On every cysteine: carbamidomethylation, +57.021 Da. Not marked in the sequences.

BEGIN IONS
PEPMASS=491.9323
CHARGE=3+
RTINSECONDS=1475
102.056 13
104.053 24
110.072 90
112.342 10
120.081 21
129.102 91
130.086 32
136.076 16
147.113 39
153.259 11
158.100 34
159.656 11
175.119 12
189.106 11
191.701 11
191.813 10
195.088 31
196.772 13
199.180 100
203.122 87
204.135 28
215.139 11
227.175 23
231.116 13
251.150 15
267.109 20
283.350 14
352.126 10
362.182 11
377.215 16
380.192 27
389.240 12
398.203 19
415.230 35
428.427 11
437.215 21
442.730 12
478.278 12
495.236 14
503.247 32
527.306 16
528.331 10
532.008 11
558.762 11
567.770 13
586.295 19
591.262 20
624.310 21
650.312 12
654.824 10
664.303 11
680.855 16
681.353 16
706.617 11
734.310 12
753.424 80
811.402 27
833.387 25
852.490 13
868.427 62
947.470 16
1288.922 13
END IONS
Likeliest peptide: ILIEHGPQGNPNGK (0.99)
Mods: none; Elemental formula: C64H104N20O20; Calculated mass: 1472.7736 Da; Precursor mass error: +1.0 ppm; Intensity explained: 51%; Bonds covered: 10 of 13; Organism: Dicentrarchus labrax; Neutral mass: 1472.775 Da
Fragment ions:
102.056,E immonium
110.072,H immonium
129.102,y1-H2O
130.086,y1-NH3
147.113,y1
199.180,a2
204.135,y2
227.175,b2
362.182,int. IEH-H2O
380.192,int. IEH
398.203,y4-NH3
415.230,y4
437.215,int. IEHG
503.247,y10++
558.762,y11-H2O++
567.770,y11++
586.295,y6
624.310,y12++
680.855,y13++
681.353,y13++ isotope
811.402,y8
868.427,y9

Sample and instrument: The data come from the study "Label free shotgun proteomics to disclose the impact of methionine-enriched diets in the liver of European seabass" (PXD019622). Sample organism: Dicentrarchus labrax. Recorded for this sample: material: liver; time: 85 days of feeding. Proteins were proteolysed with trypsin. The experiment used Q Exactive as its mass spectrometer.